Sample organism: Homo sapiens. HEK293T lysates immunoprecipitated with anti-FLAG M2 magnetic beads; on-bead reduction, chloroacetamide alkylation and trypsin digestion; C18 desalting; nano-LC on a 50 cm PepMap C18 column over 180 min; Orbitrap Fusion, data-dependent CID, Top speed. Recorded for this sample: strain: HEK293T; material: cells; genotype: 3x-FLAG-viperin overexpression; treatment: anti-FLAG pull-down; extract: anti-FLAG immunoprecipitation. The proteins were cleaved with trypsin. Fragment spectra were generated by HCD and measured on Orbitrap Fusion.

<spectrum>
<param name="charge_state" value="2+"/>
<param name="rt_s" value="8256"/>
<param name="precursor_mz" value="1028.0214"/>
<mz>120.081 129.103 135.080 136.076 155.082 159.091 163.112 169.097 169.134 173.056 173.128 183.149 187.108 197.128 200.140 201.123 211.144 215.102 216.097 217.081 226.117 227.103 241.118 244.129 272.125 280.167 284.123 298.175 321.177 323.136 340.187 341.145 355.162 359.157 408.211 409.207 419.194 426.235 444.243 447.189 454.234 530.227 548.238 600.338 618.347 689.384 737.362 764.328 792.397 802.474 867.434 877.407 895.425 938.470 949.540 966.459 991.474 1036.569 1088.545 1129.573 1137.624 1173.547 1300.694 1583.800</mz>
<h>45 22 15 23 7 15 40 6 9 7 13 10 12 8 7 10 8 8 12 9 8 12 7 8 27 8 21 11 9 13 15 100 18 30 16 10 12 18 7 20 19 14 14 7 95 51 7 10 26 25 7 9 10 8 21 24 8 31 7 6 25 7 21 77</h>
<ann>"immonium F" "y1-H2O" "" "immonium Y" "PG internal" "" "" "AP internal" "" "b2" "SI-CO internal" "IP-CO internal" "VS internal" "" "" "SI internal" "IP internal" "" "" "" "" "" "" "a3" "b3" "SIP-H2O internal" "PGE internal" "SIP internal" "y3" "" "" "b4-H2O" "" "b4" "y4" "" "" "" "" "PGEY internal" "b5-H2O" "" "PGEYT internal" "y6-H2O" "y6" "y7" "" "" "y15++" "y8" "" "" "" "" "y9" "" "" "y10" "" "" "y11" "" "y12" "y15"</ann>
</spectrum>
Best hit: DGVSIPGEYTSFLAPISSSK
Estimated confidence: 0.99
Also possible: nothing close
PTMs: none; Molecular formula: C92H143N21O32; Error: +3.6 ppm; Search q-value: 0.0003; Protein match: Protein arginine N-methyltransferase 5 (PRMT5, O14744); Protein's organism: Homo sapiens; Termini: one end was not made by the enzyme